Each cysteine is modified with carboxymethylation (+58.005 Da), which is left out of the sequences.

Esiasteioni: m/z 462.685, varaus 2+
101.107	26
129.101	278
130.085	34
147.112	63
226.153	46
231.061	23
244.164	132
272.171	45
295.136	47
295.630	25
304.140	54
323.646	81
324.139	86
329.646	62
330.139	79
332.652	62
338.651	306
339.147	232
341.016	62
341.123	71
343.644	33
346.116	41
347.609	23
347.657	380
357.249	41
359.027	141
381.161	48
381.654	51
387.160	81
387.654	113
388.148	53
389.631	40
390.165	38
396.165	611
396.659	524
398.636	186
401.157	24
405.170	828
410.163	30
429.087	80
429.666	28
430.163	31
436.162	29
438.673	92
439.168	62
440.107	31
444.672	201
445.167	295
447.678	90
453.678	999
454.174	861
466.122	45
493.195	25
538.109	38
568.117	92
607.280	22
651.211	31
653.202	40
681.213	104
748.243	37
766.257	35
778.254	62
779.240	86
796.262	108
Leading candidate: DDSPDLPK with a calcium ion in place of two protons (+37.947 Da); the site is not settled
Confidence in the match: strong, 90%
Taxon: Bos taurus
Precursor neutral mass: 923.355 Da
Fragment annotation: 453.68: p-H2O++, 454.17: p-NH3++, 405.17: y7++, 396.17: y7-H2O++, 396.66: y7-NH3++, 347.66: y6++, 338.65: y6-H2O++, 129.10: y1-H2O, 339.15: y6-NH3++, 244.16: y2, 568.12: b5, 147.11: y1, 778.25: b7, 304.14: y5++, 295.14: y5-H2O++, 226.15: y2-H2O, 357.25: y3, 130.09: y1-NH3, 101.11: Imm-K, 295.63: y5-NH3++, 493.20: y4-NH3, 231.06: b2, 607.28: y5

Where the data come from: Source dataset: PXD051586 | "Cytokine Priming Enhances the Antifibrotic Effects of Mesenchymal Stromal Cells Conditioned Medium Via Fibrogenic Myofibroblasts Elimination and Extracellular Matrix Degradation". The sample comes from Homo sapiens. Recorded for this sample: strain: adipose-derived mesenchymal stromal cells; material: conditioned medium; treatment: none (resting); extract: proteins retained on 3 kDa filter. Proteins were proteolysed with trypsin. For these measurements the instrument was Orbitrap Fusion.